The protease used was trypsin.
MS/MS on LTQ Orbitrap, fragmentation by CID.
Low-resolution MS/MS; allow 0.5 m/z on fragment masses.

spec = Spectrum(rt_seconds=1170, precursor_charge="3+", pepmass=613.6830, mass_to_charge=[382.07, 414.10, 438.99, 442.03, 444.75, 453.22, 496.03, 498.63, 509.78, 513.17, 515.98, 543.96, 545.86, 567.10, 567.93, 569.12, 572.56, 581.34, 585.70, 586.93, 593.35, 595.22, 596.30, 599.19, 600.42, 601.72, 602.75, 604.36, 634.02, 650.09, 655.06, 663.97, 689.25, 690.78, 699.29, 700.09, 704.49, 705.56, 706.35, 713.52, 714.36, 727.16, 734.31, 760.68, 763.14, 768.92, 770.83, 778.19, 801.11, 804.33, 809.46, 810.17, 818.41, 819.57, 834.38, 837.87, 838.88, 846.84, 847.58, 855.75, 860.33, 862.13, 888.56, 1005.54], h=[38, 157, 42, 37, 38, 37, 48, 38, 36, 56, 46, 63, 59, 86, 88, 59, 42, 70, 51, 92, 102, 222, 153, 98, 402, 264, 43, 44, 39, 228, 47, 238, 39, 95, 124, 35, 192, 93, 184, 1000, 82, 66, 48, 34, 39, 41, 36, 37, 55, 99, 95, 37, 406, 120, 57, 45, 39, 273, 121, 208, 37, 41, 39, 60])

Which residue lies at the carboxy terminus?
Lysine [K].

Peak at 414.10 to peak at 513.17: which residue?
A residue mass of 99.07, that of valine (V), matches the observed gap of 99.07.

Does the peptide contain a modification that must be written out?
No, none.

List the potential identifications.
VTYRADKAGNIHVPIGK (very strong, 99%)

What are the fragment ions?
414.10 → y4
513.17 → y5 +V
650.09 → y6 +H
1005.54 → y10
567.10 → y11²⁺ +K
706.35 → b6
834.38 → b7 +K
453.22 → b8²⁺ +A
595.22 → b11²⁺ +GNI
663.97 → b12²⁺ +H
713.52 → b13²⁺ +V
818.41 → b15²⁺ +PI
846.84 → b16²⁺ +G
704.49 → b13-H2O²⁺
809.46 → b15-H2O²⁺

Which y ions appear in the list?
y4, y5, y6, y10 and y11.

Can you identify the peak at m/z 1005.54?
Peak at m/z 1005.54, assigned y10: the last 10 residues (AGNIHVPIGK), charge 1+.

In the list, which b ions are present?
b6, b7, b8, b11, b12, b13, b15 and b16.